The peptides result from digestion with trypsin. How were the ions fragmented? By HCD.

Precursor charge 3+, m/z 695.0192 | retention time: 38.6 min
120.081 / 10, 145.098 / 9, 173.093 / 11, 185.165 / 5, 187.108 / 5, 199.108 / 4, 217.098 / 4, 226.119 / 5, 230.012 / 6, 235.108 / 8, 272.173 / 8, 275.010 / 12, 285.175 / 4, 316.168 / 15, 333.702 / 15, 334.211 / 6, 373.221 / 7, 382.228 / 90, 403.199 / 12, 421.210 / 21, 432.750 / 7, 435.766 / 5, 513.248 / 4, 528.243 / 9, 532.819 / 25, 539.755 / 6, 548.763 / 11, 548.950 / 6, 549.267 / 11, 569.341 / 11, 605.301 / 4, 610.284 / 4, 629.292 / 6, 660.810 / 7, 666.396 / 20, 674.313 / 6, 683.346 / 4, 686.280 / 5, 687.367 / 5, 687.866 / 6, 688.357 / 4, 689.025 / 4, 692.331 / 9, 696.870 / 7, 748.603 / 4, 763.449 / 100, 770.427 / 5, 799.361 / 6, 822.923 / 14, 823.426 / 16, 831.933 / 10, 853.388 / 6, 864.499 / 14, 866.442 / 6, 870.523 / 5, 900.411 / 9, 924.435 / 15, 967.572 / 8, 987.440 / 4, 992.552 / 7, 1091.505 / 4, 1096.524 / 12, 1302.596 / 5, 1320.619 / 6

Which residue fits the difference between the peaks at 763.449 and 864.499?
The residue matching the gap of 101.050 is threonine (T), residue mass 101.048.

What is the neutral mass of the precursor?
2082.036 Da, which is the difference m/z − 1.00728 multiplied by 3.

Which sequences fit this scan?
* FSVSPSSPSSQQTPPPVTPR [0.99]

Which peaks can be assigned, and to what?
120.081	imm. F
187.108	internal SV
199.108	internal TP
217.098	b2-H2O
235.108	b2
272.173	y2
285.175	y5(2+)
316.168	b3-H2O
333.702	y6(2+)
373.221	y3
382.228	y7(2+)
403.199	b4-H2O
421.210	b4
432.750	y8(2+)
528.243	internal PSSQQ
569.341	y5
605.301	b6
629.292	internal PSSQQT
666.396	y6
674.313	b7-H2O
687.367	y13-H2O(2+)
687.866	y13-H2O(2+) isotope
689.025	p-H2O(3+)
692.331	b7
763.449	y7
822.923	y16-H2O(2+)
823.426	y16-H2O(2+) isotope
831.933	y16(2+)
864.499	y8
866.442	y17-H2O(2+)
992.552	y9
1091.505	b11
1302.596	b13-H2O
1320.619	b13

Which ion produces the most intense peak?
mz=763.449; ion=y7; description=the last 7 residues (PPPVTPR), charge 1+